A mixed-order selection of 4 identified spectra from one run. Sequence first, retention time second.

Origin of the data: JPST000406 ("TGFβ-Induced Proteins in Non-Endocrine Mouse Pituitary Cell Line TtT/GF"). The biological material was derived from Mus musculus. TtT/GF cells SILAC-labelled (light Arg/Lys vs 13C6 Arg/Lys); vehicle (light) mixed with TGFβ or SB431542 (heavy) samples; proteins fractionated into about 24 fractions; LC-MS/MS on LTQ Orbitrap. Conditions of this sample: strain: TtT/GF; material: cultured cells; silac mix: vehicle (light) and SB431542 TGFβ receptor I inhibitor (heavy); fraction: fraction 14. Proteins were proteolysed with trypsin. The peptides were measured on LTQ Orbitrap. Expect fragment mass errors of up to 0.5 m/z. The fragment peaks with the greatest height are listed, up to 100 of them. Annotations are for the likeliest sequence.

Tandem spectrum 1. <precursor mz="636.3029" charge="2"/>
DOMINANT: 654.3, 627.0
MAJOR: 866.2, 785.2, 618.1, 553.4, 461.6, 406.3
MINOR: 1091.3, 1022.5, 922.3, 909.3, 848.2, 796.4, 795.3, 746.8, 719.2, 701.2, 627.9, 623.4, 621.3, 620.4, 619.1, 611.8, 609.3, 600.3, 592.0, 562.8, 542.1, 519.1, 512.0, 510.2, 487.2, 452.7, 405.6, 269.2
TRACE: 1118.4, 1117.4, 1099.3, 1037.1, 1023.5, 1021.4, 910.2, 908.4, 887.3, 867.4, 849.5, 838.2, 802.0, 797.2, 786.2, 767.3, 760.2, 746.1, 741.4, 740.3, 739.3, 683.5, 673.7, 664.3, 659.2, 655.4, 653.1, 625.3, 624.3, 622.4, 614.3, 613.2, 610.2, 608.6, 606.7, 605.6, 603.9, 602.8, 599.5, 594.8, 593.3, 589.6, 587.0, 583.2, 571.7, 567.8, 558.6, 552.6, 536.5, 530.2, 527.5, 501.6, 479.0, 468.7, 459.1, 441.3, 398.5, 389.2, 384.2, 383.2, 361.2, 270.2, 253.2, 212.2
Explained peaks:
ion	m/z
y3+ +PQR(+6)	406.3
y4+ +F	553.4
y5+ +T	654.3
y6+ +M	785.2
y7+ +H	922.3
y7++	461.6
y8++ +D	519.1
y9++ +S	562.8
b4+	487.2
b5+ +M	618.1
b6+ +T	719.2
b7+ +F	866.2
b9+ +PQ	1091.3
y7-H2O++	452.7
b6-H2O+	701.2
b7-H2O+	848.2
a4+	459.1
precursor-H2O++	627.0
b5+ isotope	619.1
y5+ isotope	655.4
y6+ isotope	786.2
b7+ isotope	867.4
Peptide matches:
- FSDHMTFPQR(+6) (prob. 0.99)
tR = 47.5 min

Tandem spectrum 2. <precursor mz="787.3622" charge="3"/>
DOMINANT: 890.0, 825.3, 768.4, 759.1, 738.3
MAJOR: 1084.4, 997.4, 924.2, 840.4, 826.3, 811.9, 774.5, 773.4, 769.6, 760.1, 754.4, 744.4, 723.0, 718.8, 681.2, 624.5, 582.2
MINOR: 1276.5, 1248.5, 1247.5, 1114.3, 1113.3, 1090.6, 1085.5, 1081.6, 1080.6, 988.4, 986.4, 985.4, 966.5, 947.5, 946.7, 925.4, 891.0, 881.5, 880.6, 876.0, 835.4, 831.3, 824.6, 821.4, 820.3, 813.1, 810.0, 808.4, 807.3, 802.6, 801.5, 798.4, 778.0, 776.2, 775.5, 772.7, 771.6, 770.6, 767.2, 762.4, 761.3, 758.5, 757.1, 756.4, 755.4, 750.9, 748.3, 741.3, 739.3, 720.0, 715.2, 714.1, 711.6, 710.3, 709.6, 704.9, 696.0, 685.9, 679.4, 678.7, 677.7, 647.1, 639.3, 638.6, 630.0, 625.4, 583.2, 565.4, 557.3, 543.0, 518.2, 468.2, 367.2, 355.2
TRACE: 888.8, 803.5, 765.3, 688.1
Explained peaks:
ion	m/z
y2+ +WR(+6)	367.2
y3+ +T	468.2
y4+ +N	582.2
y5+ +V	681.2
y6+ +G	738.3
y7+ +S	825.3
y8+ +V	924.2
y9+ +C(cam)	1084.4
y10+ +Y	1247.5
y10++	624.5
y13++ +PEQ	801.5
y16++ +C(cam)GI	966.5
b7+	759.1
b9+ +PE	985.4
b10+ +Q	1113.3
b10++	557.3
b11+ +Y	1276.5
b11++	638.6
b12++ +C(cam)	718.8
b13++ +V	768.4
b14++ +S	811.9
b15++ +G	840.4
b16++ +V	890.0
b17++ +N	946.7
b18++ +T	997.4
y7-H2O+	807.3
y4+ isotope	583.2
y6+ isotope	739.3
b7+ isotope	760.1
y7+ isotope	826.3
y8+ isotope	925.4
b9+ isotope	986.4
y9+ isotope	1085.5
b10+ isotope	1114.3
y10+ isotope	1248.5
Peptide matches:
- FGSHC(cam)GIPEQYC(cam)VSGVNTWR(+6) (prob. 0.99)
tR = 62.8 min

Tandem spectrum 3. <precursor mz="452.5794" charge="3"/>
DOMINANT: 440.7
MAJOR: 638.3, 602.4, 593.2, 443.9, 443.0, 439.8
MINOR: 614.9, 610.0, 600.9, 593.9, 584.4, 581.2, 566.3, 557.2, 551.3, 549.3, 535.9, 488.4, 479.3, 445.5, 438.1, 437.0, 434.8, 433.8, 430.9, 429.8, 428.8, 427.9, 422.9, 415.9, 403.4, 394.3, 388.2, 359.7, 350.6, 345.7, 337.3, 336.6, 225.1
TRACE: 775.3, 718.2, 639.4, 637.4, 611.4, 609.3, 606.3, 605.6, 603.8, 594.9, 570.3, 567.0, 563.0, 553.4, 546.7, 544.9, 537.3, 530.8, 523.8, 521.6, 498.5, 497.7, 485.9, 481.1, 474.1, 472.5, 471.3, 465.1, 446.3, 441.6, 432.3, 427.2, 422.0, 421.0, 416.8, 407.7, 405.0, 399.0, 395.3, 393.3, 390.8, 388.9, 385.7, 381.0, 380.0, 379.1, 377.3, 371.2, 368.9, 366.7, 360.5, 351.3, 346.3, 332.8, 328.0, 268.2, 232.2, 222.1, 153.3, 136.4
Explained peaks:
ion	m/z
y1+ +K(+6)	153.3
y2+ +D	268.2
y5+ +GLI	551.3
y6+ +S	638.3
y11++	610.0
b2+ +HS	225.1
b5+ +GLW	581.2
b7++ +HS	403.4
b11++	602.4
b11-H2O++	593.2
y6+ isotope	639.4
Peptide matches:
- HSGLWHSGLIDK(+6) (prob. 0.99)
tR = 44.5 min

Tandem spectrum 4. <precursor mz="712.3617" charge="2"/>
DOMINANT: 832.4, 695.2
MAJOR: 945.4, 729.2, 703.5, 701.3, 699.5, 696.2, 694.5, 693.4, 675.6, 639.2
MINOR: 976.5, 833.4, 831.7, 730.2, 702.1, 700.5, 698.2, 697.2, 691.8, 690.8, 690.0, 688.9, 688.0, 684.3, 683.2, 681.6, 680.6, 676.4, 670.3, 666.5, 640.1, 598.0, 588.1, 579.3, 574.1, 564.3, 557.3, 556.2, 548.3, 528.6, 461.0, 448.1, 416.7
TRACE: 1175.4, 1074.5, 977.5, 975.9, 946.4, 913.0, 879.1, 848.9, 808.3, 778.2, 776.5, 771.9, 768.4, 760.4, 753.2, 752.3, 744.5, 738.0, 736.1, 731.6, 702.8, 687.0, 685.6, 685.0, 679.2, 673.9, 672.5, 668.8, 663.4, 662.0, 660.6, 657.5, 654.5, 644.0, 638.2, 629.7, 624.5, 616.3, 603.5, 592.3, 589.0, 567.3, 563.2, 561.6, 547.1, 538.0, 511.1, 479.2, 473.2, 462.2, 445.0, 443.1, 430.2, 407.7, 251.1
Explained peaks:
ion	m/z
y4+	511.1
y5+ +S	598.0
y6+ +P	695.2
y7+ +H	832.4
y8+ +I	945.4
y10++ +TE	588.1
y11++ +T	639.2
b4+	479.2
b6+ +IH	729.2
y10-H2O++	579.3
b4-H2O+	461.0
b5-H2O+	574.1
b7-H2O+	808.3
a5+	564.3
a6+	701.3
precursor-H2O++	703.5
y6+ isotope	696.2
b6+ isotope	730.2
y7+ isotope	833.4
y8+ isotope	946.4
Peptide matches:
- FTTEIHPSC(cam)VAR(+6) (prob. 0.99)
tR = 41.6 min